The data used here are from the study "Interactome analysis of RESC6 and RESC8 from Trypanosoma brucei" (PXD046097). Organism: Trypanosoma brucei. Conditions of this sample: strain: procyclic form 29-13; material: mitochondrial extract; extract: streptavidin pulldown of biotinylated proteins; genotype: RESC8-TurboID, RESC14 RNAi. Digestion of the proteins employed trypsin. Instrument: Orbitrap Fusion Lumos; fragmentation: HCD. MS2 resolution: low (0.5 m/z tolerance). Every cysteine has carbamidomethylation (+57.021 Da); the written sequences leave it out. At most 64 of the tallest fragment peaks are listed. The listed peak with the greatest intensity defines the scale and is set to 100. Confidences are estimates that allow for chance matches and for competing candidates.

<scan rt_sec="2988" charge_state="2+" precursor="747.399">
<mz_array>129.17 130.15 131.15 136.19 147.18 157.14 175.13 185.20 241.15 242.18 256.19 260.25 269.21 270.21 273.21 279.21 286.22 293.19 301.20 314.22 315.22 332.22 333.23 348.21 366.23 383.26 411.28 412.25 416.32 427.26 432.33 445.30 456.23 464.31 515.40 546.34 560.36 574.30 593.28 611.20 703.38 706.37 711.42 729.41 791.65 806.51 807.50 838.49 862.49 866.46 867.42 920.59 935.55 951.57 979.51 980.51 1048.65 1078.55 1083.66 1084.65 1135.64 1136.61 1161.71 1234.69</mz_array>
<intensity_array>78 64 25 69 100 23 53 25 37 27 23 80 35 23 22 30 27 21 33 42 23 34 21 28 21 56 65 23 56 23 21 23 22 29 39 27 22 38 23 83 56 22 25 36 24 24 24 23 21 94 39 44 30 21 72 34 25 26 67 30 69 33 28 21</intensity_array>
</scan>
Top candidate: AAMHYEYIVGVIK
Confidence: 99%
Next best: nothing close
PTMs: none
Calculated monoisotopic mass: 1492.7748 Da
Intensity explained: 56%
Bonds covered: 10 of 12
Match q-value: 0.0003
Protein match: REH2 DRSM domain-containing protein (Tb03.26J7.370, Q580M1)
Location: 1200-1212
Observed mass: 1492.783 Da
Residues the ladder does not order: A1-M3
Fragment ions:
mz,ion
129.17,y1-H2O
136.19,immonium Y
147.18,y1
256.19,b3-H2O
260.25,y2
383.26,a4
411.28,b4
412.25,b4 iso1
416.32,y4
515.40,y5
546.34,a5
574.30,b5
611.20,y10 2+
703.38,b6
791.65,y7
866.46,b7
867.42,b7 iso1
920.59,y8
979.51,b8
980.51,b8 iso1
1078.55,b9
1083.66,y9
1084.65,y9 iso1
1135.64,b10
1136.61,b10 iso1
1234.69,b11